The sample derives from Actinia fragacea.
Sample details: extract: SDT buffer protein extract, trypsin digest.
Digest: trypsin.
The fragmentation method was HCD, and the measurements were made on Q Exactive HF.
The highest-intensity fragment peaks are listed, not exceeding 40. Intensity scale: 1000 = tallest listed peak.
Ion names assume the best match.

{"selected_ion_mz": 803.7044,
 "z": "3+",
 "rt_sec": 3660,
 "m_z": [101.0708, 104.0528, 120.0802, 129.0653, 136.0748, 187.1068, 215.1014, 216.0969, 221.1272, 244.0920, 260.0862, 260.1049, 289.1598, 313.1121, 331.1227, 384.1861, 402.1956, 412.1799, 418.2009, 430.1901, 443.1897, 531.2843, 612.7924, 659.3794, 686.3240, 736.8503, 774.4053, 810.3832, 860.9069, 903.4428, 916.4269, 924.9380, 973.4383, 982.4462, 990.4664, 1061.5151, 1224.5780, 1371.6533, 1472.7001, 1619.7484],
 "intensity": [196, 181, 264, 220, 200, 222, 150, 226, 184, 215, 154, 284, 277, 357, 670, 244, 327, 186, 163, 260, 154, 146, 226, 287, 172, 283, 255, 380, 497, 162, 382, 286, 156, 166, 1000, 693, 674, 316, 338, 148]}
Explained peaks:
y9 1061.5151
y10 1224.5780
y14^2 860.9069
y15-NH3^2 916.4269
y13^2 810.3832
y12 1472.7001
y11 1371.6533
y5 659.3794
y15^2 924.9380
y12^2 736.8503
y2 289.1598
imm F 120.0802
y6 774.4053
y10^2 612.7924
internal EN-CO 216.0969
internal DV-CO 187.1068
b2 129.0653
internal EN 244.0920
imm Y 136.0748
a2 101.0708
imm M 104.0528
y11^2 686.3240
y3 418.2009
y7 903.4428
internal DV 215.1014
y13 1619.7484
y4 531.2843
Candidates:
- AGADVM[Oxidation]QTFTFYASEDKLENR, very high
Mods: oxidation on M6
Molecular formula: C104H157N27O37S
Calculated mass: 2408.0954 Da
Precursor error: -1.7 ppm
Explained intensity: 65%
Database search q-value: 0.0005
From protein: Betaine--homocysteine S-methyltransferase 1-like (LOC116294619, A0A6P8HSE7)